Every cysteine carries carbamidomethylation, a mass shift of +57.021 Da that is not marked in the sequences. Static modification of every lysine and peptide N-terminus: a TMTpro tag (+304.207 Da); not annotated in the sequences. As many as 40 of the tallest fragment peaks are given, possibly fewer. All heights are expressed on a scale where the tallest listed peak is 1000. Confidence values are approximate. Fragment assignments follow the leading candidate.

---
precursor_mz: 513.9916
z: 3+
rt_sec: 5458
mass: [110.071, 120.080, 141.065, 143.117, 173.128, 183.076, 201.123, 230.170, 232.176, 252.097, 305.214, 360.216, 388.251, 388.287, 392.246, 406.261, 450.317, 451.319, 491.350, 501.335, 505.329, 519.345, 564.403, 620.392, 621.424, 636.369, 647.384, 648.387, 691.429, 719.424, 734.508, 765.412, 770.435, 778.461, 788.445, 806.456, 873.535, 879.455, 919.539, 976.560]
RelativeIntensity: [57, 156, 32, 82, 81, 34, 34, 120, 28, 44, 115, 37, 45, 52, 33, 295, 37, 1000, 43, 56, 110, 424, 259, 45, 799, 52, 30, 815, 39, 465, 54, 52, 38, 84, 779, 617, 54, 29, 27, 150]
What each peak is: {"y1": 451.319, "b3": 648.387, "y3": 621.424, "b5-H2O": 788.445, "b5": 806.456, "b4": 719.424, "b2": 519.345, "b1": 406.261, "y2": 564.403, "b7": 976.560, "whole tag": 305.214, "a5": 778.461, "SL-CO internal": 173.128, "b2-H2O": 501.335, "y4": 734.508, "a3": 620.392, "a2": 491.350, "a4": 691.429, "SL internal": 201.123, "b6": 919.539}
Ranking:
1) TLEASLGLK, 0.99
PTMs: only the fixed ones | Theoretical neutral mass: 1538.9529 Da | Error: +0.1 ppm | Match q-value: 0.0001 | Residues the ladder does not order: none

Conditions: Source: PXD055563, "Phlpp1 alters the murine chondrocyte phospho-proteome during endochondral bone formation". Sample: Mus musculus. Recorded for this sample: material: chondrocytes; extract: total protein (unenriched); fraction: 12. Proteins were digested with trypsin. Instrument for these spectra: Orbitrap Fusion Lumos.